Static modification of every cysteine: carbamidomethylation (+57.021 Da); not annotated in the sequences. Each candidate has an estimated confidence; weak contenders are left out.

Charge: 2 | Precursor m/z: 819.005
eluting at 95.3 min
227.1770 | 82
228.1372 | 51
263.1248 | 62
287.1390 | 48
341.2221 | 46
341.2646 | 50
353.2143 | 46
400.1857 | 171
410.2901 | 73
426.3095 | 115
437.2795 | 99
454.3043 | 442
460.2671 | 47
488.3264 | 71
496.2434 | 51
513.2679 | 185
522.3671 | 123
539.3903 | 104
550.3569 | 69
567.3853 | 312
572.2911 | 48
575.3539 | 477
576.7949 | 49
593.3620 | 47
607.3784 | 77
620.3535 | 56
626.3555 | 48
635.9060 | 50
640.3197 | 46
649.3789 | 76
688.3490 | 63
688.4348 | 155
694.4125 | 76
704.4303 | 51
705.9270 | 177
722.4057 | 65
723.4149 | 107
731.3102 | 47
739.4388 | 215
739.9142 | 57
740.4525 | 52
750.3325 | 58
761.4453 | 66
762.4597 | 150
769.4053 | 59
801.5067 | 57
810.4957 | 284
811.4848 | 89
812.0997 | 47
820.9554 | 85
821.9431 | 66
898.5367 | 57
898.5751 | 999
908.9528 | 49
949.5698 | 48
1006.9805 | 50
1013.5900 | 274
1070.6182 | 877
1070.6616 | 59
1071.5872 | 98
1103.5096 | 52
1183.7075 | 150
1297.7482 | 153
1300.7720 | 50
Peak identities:
488.3264,y4
575.3539,y5 +S
688.4348,y6 +I
801.5067,y7 +L
898.5751,y8 +P
1013.5900,y9 +D
1070.6182,y10 +G
1183.7075,y11 +L
1297.7482,y12 +N
649.3789,y12++
705.9270,y13++ +L
762.4597,y14++ +L
227.1770,b2 +LL
454.3043,b4 +LN
567.3853,b5 +L
739.4388,b7 +GD
949.5698,b9 +PL
437.2795,b4-NH3
550.3569,b5-NH3
607.3784,b6-NH3
722.4057,b7-NH3
426.3095,a4
539.3903,a5
810.4957,precursor-NH3++
341.2221,internal LLN
400.1857,internal NLGD
Peptide call: LLLNLGDPLISLTVR
Certainty: 99%
Not ruled out: none
PTMs: none
Calculated monoisotopic mass: 1635.9923 Da
Explained intensity: 70%
Bonds covered: 11 of 14
Protein match: NOC3-like protein (B2ZF82)
Measured neutral mass: 1635.995 Da
Order not fixed by the main ion series: L12-R15

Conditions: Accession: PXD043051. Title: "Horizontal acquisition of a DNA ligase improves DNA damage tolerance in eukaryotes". The biological material was derived from Adineta vaga. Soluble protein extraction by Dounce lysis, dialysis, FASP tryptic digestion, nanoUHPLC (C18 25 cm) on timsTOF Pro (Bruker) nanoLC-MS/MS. Experimental condition: material: whole animal soluble protein extract. Protease: trypsin. What were the spectra measured on? timsTOF Pro.